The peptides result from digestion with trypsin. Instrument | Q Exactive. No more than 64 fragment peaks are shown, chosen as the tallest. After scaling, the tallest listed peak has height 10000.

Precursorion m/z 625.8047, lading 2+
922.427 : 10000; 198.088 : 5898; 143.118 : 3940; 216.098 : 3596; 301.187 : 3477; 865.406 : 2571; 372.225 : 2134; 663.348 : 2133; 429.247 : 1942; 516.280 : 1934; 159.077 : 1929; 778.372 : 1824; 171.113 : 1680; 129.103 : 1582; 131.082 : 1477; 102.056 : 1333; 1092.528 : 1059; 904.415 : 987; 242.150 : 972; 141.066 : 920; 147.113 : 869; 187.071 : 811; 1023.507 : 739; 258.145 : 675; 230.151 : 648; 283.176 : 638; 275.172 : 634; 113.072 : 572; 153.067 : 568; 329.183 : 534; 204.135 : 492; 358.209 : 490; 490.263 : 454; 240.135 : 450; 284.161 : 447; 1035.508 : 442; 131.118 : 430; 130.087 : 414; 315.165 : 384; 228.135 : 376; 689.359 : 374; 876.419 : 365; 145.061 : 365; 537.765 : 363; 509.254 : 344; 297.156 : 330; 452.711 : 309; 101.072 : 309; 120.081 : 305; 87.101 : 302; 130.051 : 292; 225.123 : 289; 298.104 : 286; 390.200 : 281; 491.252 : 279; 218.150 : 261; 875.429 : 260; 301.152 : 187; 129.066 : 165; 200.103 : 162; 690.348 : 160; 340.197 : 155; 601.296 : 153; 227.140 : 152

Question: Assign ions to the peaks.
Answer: 101.072 is int(GA-CO), 120.081 is imm F, 129.066 is int(GA), 129.103 is y1-H2O, 130.087 is y1-NH3, 131.082 is a2, 141.066 is b2-H2O, 143.118 is int(GL-CO), 145.061 is int(SG), 147.113 is y1, 159.077 is b2, 171.113 is int(GL), 198.088 is b3-H2O, 216.098 is b3, 218.150 is y2, 228.135 is int(GLG), 258.145 is y3-NH3, 275.172 is y3, 301.187 is a4, 315.165 is int(SGLG), 329.183 is b4, 372.225 is y4, 429.247 is y5, 452.711 is y10-H2O^2, 509.254 is y11-H2O^2, 516.280 is y6, 537.765 is y12-H2O^2, 663.348 is y7, 778.372 is y8, 865.406 is y9, 904.415 is y10-H2O, 922.427 is y10, 1035.508 is y11, 1092.528 is y12

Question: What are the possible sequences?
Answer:
#1 ASGLGSDFSGPGAK - 0.99